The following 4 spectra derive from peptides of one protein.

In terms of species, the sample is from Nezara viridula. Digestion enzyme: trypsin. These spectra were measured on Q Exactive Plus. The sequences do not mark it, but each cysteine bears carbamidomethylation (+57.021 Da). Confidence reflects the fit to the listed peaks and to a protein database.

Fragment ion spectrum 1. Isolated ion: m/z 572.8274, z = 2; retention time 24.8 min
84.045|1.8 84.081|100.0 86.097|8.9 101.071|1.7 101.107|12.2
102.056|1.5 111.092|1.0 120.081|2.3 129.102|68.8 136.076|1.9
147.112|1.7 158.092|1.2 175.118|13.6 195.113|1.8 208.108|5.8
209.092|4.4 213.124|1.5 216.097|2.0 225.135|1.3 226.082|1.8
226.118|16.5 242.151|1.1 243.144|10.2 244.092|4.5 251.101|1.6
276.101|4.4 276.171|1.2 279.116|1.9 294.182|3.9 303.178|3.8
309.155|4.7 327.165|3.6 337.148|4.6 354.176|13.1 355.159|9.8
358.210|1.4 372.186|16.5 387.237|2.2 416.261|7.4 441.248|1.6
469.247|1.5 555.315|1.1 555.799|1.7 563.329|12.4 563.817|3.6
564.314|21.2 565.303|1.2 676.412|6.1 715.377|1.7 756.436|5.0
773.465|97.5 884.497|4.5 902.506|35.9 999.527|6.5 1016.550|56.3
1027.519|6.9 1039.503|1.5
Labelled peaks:
ion	m/z
y1 +R	175.12
y2 +Q	303.18
y3 +L	416.26
y4 +F	563.33
y5 +L	676.41
y6 +P	773.47
y6^2	387.24
y7 +E	902.51
y8 +N	1016.55
b2 +KN	243.14
b3 +E	372.19
y1-17	158.09
y6-17	756.44
y7-18	884.50
y8-17	999.53
b2-18	225.14
b2-17	226.12
b3-18	354.18
b3-17	355.16
a1	101.11
prec-18^2	563.82
prec-17^2	564.31
internal NE-28	216.10
internal NE-18	226.08
internal LQ	242.15
internal NE	244.09
internal PLF	358.21
immonium E-18	84.05
immonium K-17	84.08
immonium L/I	86.10
immonium Q	101.07
immonium E	102.06
immonium F	120.08
Plausible peptides:
* KNEPLFLQR | high, 99%

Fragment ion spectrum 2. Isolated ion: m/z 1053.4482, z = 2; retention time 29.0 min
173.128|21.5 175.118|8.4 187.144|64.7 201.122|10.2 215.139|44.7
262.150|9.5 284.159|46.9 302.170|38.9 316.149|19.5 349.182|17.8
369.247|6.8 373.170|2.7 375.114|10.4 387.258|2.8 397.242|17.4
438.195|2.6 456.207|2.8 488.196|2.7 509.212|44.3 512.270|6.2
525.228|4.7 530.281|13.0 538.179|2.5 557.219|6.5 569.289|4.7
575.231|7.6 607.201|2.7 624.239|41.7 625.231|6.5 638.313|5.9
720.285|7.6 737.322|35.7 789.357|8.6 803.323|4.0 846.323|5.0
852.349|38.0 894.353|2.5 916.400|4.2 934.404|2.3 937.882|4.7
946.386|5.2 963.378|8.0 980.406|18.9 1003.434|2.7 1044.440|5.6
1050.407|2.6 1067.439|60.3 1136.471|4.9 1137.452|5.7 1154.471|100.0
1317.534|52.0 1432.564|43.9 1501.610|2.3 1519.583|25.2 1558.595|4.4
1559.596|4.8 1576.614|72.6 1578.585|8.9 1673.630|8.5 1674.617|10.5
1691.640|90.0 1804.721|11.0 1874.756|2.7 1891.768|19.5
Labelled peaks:
ion	m/z
y1 +R	175.12
y2 +S	262.15
y3 +S	349.18
y4 +C	509.21
y5 +D	624.24
y6 +L	737.32
y7 +D	852.35
y8 +Q	980.41
y9 +S	1067.44
y10 +S	1154.47
y11 +Y	1317.53
y12 +D	1432.56
y13 +S	1519.58
y14 +G	1576.61
y15 +D	1691.64
y15^2	846.32
y16 +I	1804.72
y17 +S	1891.77
y17^2	946.39
b2 +TL	215.14
b3 +S	302.17
b5 +ID	530.28
b8 +GSD	789.36
y8-17	963.38
y9-17	1050.41
y10-17	1137.45
y14-18	1558.60
y14-17	1559.60
y15-18	1673.63
y15-17	1674.62
y16-17^2	894.35
b3-18	284.16
b4-18	397.24
b5-18	512.27
b6-18	569.29
b9-18	934.40
a2	187.14
prec-18^2	1044.44
internal LS-28	173.13
internal LS	201.12
internal SID	316.15
internal SIDG	373.17
internal DGSD	375.11
Plausible peptides:
* TLSIDGSDYSSQDLDCSSR | high, 99%

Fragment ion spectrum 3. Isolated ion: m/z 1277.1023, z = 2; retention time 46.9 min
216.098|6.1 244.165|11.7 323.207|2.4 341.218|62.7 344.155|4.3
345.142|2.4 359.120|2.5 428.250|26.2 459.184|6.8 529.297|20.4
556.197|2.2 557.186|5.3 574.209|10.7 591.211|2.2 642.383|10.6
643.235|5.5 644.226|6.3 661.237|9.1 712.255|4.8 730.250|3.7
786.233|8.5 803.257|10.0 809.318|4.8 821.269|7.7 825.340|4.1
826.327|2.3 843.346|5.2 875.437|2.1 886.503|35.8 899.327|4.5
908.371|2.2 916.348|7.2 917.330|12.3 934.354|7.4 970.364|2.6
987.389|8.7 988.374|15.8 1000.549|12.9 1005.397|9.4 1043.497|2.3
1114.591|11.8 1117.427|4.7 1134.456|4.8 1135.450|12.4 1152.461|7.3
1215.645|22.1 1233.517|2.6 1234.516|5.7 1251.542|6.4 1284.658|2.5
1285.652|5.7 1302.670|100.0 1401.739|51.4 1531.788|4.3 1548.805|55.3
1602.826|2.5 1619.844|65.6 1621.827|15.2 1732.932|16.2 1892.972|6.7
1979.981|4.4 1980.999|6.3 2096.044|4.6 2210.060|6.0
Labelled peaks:
ion	m/z
y2 +PK	244.17
y3 +P	341.22
y4 +S	428.25
y5 +T	529.30
y6 +L	642.38
y8 +PF	886.50
y9 +N	1000.55
y10 +N	1114.59
y11 +T	1215.65
y12 +S	1302.67
y13 +V	1401.74
y14 +F	1548.81
y15 +A	1619.84
y16 +I	1732.93
y17 +C	1892.97
y18 +S	1979.98
y20 +DD	2210.06
b2 +NT	216.10
b3 +Q	344.16
b4 +D	459.18
b5 +D	574.21
b6 +S	661.24
b7 +C	821.27
b8 +I	934.35
b9 +A	1005.40
b10 +F	1152.46
b11 +V	1251.54
y3-18	323.21
y12-18	1284.66
y12-17	1285.65
y14-17	1531.79
y15-17	1602.83
b5-18	556.20
b5-17	557.19
b6-18	643.24
b7-18	803.26
b8-18	916.35
b8-17	917.33
b9-18	987.39
b9-17	988.37
b10-18	1134.46
b11-18	1233.52
b11-17	1234.52
internal TQD	345.14
internal QDD	359.12
y18 M+1	1981.00
Plausible peptides:
* NTQDDSCIAFVSTNNPFLTSPPK | high, 99%

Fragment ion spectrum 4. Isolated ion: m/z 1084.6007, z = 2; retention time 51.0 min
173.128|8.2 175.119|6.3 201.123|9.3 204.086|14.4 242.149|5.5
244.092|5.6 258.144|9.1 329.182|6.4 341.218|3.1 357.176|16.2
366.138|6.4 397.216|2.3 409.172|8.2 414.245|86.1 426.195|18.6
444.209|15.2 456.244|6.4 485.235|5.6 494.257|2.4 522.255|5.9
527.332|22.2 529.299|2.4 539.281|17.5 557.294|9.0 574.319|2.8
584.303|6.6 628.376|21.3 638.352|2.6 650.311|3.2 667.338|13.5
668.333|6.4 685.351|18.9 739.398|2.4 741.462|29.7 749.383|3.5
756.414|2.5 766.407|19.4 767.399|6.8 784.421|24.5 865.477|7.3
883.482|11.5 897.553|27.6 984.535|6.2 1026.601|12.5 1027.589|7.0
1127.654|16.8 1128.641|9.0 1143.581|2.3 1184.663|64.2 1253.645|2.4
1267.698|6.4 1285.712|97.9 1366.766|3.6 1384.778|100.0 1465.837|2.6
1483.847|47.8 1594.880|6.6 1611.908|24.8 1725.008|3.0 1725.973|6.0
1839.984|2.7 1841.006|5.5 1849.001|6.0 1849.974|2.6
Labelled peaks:
ion	m/z
y1 +R	175.12
y4 +PAA	414.25
y5 +L	527.33
y6 +T	628.38
y7 +L	741.46
y9 +GV	897.55
y10 +E	1026.60
y12 +GT	1184.66
y13 +T	1285.71
y14 +V	1384.78
y15 +V	1483.85
y16 +Q	1611.91
b2 +SL	201.12
b3 +G	258.14
b4 +A	329.18
b5 +D	444.21
b6 +L	557.29
b7 +Q	685.35
b8 +V	784.42
b9 +V	883.48
b10 +T	984.54
y4-17	397.22
y13-18	1267.70
y14-18	1366.77
y15-18	1465.84
y16-17	1594.88
b5-18	426.20
b6-18	539.28
b7-18	667.34
b8-18	766.41
b8-17	767.40
b9-18	865.48
b13-18	1253.65
a2	173.13
a6	529.30
internal LQ	242.15
internal GAD	244.09
internal LQV	341.22
internal DLQ	357.18
internal DLQV	456.24
Plausible peptides:
* SLGADLQVVTGTEGVLTLPAAR | high, 99%

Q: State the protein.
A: Uncharacterized protein (NEZAVI_LOCUS12840, A0A9P0HLX6).

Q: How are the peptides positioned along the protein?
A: KNEPLFLQR (68-76), TLSIDGSDYSSQDLDCSSR (132-150), SLGADLQVVTGTEGVLTLPAAR (318-339), NTQDDSCIAFVSTNNPFLTSPPK (363-385).

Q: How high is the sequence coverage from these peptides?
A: Sequence coverage is 17% (73 of 437 residues).